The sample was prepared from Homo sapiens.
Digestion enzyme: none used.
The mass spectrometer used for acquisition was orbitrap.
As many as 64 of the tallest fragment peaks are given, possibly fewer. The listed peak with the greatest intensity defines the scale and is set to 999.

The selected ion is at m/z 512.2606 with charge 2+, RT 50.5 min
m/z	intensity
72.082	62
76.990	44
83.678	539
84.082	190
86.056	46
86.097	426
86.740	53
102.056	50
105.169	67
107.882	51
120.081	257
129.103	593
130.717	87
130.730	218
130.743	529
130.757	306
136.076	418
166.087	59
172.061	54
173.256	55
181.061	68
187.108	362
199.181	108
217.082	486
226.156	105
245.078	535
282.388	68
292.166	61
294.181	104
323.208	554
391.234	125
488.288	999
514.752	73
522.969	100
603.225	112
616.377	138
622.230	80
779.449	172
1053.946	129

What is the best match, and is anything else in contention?
DEYKPPKF, probability 99%

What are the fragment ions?
488.288: y4, 323.208: KPP internal, 245.078: b2, 217.082: a2, 136.076: Y immonium, 120.081: F immonium, 84.082: K-NH3 immonium, 779.449: y6, 616.377: y5, 391.234: y3, 294.181: y2, 166.087: y1, 102.056: E immonium

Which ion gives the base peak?
m/z: 488.288 | Ion: y4 | Description: the last 4 residues (PPKF), charge 1+

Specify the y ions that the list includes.
y1, y2, y3, y4, y5 and y6.